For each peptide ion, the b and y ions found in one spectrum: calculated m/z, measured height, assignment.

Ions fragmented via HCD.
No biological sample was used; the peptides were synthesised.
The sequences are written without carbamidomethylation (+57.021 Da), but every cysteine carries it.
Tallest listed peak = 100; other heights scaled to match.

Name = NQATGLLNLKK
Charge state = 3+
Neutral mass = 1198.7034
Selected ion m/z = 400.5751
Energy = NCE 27
| m/z | 相対強度 | 帰属 |
| :-: | :-: | :-: |
| 147.113 | 15 | y1 |
| 243.109 | 28 | b2 |
| 251.671 | 6 | y4++ |
| 275.208 | 10 | y2 |
| 308.213 | 17 | y5++ |
| 314.146 | 5 | b3 |
| 364.755 | 11 | y6++ |
| 388.292 | 11 | y3 |
| 393.266 | 56 | y7++ |
| 443.790 | 100 | y8++ |
| 472.215 | 5 | b5 |
| 479.308 | 69 | y9++ |
| 502.335 | 35 | y4 |
| 543.338 | 4 | y10++ |
| 585.299 | 5 | b6 |
| 615.419 | 28 | y5 |
| 728.503 | 5 | y6 |
| 785.524 | 21 | y7 |
| 886.572 | 4 | y8 |

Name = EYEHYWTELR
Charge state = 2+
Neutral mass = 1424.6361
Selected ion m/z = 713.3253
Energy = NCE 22
| m/z | 相対強度 | 帰属 |
| :-: | :-: | :-: |
| 175.119 | 20 | y1 |
| 288.203 | 87 | y2 |
| 293.113 | 15 | b2 |
| 417.246 | 11 | y3 |
| 422.156 | 8 | b3 |
| 502.751 | 100 | y7++ |
| 518.293 | 34 | y4 |
| 559.215 | 47 | b4 |
| 567.272 | 59 | y8++ |
| 648.804 | 37 | y9++ |
| 722.278 | 51 | b5 |
| 867.436 | 78 | y6 |
| 908.357 | 11 | b6 |
| 1004.495 | 29 | y7 |
| 1009.405 | 5 | b7 |
| 1133.537 | 11 | y8 |
| 1138.448 | 25 | b8 |
| 1251.532 | 5 | b9 |

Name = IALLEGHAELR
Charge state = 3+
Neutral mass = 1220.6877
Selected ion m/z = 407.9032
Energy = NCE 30
| m/z | 相対強度 | 帰属 |
| :-: | :-: | :-: |
| 175.119 | 18 | y1 |
| 185.128 | 98 | b2 |
| 288.203 | 39 | y2 |
| 298.213 | 10 | b3 |
| 313.174 | 24 | y5++ |
| 341.685 | 38 | y6++ |
| 406.206 | 42 | y7++ |
| 417.246 | 14 | y3 |
| 462.749 | 80 | y8++ |
| 488.283 | 50 | y4 |
| 519.291 | 42 | y9++ |
| 554.809 | 32 | y10++ |
| 625.342 | 21 | y5 |
| 682.363 | 85 | y6 |
| 734.420 | 5 | b7 |
| 811.406 | 100 | y7 |
| 924.490 | 35 | y8 |

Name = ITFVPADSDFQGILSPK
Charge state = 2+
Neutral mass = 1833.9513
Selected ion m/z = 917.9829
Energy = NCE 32
| m/z | 相対強度 | 帰属 |
| :-: | :-: | :-: |
| 147.113 | 3 | y1 |
| 215.139 | 28 | b2 |
| 244.166 | 24 | y2 |
| 331.198 | 22 | y3 |
| 362.207 | 42 | b3 |
| 444.282 | 10 | y4 |
| 461.276 | 9 | b4 |
| 557.366 | 4 | y5 |
| 614.387 | 19 | y6 |
| 629.366 | 1 | b6 |
| 687.849 | 35 | y13++ |
| 737.383 | 3 | y14++ |
| 742.446 | 8 | y7 |
| 889.514 | 17 | y8 |
| 946.452 | 1 | b9 |
| 1004.541 | 5 | y9 |
| 1091.573 | 14 | y10 |
| 1206.600 | 14 | y11 |
| 1277.637 | 11 | y12 |
| 1374.690 | 100 | y13 |
| 1473.758 | 3 | y14 |
| 1620.827 | 2 | y15 |

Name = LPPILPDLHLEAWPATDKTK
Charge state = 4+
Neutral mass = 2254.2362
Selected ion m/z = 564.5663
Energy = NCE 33
| m/z | 相対強度 | 帰属 |
| :-: | :-: | :-: |
| 147.113 | 3 | y1 |
| 188.631 | 1 | y3++ |
| 211.144 | 100 | b2 |
| 248.160 | 6 | y2 |
| 296.669 | 3 | y5++ |
| 308.197 | 3 | b3 |
| 376.255 | 9 | y3 |
| 380.714 | 40 | y7++ |
| 421.281 | 5 | b4 |
| 473.753 | 2 | y8++ |
| 491.282 | 7 | y4 |
| 498.797 | 1 | b9++ |
| 503.940 | 2 | y13+++ |
| 534.365 | 5 | b5 |
| 574.633 | 3 | y15+++ |
| 592.330 | 32 | y5 |
| 612.328 | 2 | y16+++ |
| 619.861 | 1 | b11++ |
| 630.335 | 5 | y11++ |
| 655.379 | 6 | b12++ |
| 663.367 | 21 | y6 |
| 682.374 | 11 | y18+++ |
| 698.865 | 4 | y12++ |
| 746.445 | 2 | b7 |
| 748.419 | 3 | b13++ |
| 755.407 | 7 | y13++ |
| 760.420 | 50 | y7 |
| 812.920 | 2 | y14++ |
| 861.446 | 27 | y15++ |
| 917.989 | 18 | y16++ |
| 946.499 | 6 | y8 |
| 974.531 | 5 | y17++ |
| 1017.536 | 5 | y9 |
| 1146.579 | 6 | y10 |
| 1259.663 | 5 | y11 |
| 1309.751 | 1 | b12 |